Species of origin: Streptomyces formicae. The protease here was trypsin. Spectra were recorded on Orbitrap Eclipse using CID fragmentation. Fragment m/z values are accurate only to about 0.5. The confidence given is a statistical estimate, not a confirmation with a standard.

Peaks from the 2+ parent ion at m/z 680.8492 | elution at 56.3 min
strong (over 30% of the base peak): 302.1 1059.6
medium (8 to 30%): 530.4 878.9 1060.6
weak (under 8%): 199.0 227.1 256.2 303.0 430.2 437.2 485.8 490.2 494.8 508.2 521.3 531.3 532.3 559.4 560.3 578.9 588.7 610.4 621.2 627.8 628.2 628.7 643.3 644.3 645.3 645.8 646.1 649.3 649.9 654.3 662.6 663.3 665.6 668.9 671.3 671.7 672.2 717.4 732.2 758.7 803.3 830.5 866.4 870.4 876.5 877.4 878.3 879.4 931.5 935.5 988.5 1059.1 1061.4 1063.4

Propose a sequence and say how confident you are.
(tmtpro)-ADPELTGAPEG
Conf.: confident

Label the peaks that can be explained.
mz,ion
302.1,y3
560.3,a3
830.5,b5
931.5,b6
988.5,b7
1059.6,b8
1060.6,b8 iso1